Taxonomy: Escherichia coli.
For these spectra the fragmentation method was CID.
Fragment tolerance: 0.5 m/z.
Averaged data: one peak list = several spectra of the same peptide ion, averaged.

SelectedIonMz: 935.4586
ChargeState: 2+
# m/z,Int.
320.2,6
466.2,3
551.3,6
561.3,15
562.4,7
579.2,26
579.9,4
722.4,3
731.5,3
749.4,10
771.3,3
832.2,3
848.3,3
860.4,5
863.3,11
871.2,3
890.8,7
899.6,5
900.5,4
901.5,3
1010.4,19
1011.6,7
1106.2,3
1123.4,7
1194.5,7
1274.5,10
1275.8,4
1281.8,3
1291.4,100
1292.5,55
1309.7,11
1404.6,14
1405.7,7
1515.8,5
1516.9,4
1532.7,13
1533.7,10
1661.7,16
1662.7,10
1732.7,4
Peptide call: HAEQLPALFNGMPMGTR
Match probability: 99%
Modified residues: none
Elemental formula: C81H128N24O23S2
Protein: Acetylglutamate kinase (argB, P0A6C8)
Location: 239-255
Species: Escherichia coli
Interpreted peaks: b3-H2O = 320.2, b4 = 466.2, a5 = 551.3, y5 or b5-H2O = 561.3, b5 = 579.2, y7 = 749.4, b16(2+) = 848.3, b8 = 860.4, y8 = 863.3, y9 = 1010.4, y9+i = 1011.6, y10 = 1123.4, y11 = 1194.5, y12-NH3 = 1274.5, y12 = 1291.4, y12+i = 1292.5, b12 = 1309.7, y13 = 1404.6, y13+i = 1405.7, y14-NH3 = 1515.8, y14-NH3+i = 1516.9, y14 = 1532.7, y14+i = 1533.7, y15 = 1661.7, y15+i = 1662.7, y16 = 1732.7